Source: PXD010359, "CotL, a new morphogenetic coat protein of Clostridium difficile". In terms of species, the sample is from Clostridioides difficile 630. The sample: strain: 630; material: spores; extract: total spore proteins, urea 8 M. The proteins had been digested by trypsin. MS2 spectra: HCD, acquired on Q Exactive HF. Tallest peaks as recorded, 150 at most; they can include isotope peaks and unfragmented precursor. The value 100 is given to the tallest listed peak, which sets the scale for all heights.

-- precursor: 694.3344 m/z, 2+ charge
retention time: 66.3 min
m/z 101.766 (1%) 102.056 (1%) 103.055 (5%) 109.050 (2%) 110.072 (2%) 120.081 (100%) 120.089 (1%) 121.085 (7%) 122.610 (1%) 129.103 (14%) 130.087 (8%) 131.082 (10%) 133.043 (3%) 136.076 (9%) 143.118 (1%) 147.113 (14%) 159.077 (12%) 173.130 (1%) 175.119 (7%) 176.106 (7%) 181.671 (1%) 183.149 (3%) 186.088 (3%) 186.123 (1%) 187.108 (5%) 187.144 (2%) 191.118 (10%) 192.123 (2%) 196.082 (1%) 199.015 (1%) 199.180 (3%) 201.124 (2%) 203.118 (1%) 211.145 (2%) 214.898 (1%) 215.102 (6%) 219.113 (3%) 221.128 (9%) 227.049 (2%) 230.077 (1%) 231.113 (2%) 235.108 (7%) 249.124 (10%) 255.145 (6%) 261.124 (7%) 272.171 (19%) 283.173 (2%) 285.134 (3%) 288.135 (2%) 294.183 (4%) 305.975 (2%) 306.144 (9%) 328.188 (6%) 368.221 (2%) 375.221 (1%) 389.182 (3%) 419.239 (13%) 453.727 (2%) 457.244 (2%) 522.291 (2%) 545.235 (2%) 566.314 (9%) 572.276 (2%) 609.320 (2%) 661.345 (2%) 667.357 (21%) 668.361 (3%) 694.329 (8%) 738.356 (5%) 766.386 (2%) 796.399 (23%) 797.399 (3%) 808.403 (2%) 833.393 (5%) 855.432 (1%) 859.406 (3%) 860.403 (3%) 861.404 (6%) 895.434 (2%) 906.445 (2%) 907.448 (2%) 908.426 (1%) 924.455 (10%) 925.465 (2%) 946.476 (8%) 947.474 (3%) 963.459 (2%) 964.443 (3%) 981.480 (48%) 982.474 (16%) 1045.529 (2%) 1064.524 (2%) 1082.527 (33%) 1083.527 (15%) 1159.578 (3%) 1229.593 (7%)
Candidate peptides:
  SAFTGQETFFPR (0.99)
Mods: none
Error: -1.8 ppm
Share of listed intensity explained: 64%
Backbone bonds with an ion: 10 of 11
From protein: DUF4004 family protein (CD630_28460, Q183T3)
Taxon: Clostridioides difficile
Order not shown by the fragments: S1-A2
Labelled peaks:
y1	175.119
y2	272.171
y3	419.239
y4	566.314
y5	667.357
y6	796.399
y7	924.455
y8	981.480
y9	1082.527
y10	1229.593
b2	159.077
b3	306.144
y2-NH3	255.145
y7-H2O	906.445
y7-H2O^2+	453.727
y9-H2O	1064.524
b3-H2O	288.135
b4-H2O	389.182
a2	131.082
int GQ	186.088
int AF-CO	191.118
int AF	219.113
int FT-CO	221.128
int FT-H2O	231.113
int FT	249.124
immonium E	102.056
immonium F	120.081
immonium F M+1	121.085
int AF-CO M+1	192.123
y5 M+1	668.361
y6 M+1	797.399
y7 M+1	925.465
y9 M+1	1083.527